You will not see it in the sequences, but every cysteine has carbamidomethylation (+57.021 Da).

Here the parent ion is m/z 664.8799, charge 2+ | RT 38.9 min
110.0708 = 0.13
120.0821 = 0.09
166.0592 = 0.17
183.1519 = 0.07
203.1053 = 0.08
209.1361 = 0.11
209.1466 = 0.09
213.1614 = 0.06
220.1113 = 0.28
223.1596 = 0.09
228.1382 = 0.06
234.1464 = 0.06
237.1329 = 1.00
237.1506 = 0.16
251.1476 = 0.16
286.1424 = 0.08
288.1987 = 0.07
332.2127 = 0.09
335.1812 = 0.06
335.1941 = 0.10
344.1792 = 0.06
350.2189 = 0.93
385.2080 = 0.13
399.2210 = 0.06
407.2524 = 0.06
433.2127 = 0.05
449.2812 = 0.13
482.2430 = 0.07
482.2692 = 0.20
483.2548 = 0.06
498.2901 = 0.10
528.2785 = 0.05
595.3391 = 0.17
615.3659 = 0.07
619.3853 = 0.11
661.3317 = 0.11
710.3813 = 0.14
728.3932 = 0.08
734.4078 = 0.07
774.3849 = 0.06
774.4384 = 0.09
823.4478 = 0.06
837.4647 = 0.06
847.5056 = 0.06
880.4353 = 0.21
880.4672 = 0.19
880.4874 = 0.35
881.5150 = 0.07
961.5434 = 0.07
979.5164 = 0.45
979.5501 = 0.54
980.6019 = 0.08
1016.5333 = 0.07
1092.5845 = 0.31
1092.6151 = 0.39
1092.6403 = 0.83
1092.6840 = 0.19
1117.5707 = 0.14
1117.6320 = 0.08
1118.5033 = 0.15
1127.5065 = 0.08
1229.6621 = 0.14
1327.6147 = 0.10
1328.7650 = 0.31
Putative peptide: VHLVGIDIFTSK
Certainty: confident, 99%
Modifications: none
Monoisotopic mass: 1327.7500 Da
Mass error: -3.6 ppm
Share of listed intensity explained: 54%
Bonds covered: 9 of 11
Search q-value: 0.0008
Order taken from the database: V1-H2, S11-K12
Annotation:
234.1464,y(2)
335.1941,y(3)
482.2692,y(4)
595.3391,y(5)
710.3813,y(6)
823.4478,y(7)
880.4874,y(8)
979.5501,y(9)
1092.6403,y(10)
237.1329,b(2)
350.2189,b(3)
449.2812,b(4)
619.3853,b(6)
734.4078,b(7)
847.5056,b(8)
961.5434,y(9)-H2O
332.2127,b(3)-H2O
209.1361,a(2)
1328.7650,prec
213.1614,internal LV
286.1424,internal GID
385.2080,internal VGID
110.0708,immonium H
120.0821,immonium F

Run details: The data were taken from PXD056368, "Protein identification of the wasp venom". Conditions of this sample: organism: Vespa mandarinia; material: venom sac (female wasp); extract: acetone-precipitated protein, SDS-PAGE in-gel tryptic digest. Proteolysis: trypsin. The instrument was TripleTOF 5600+.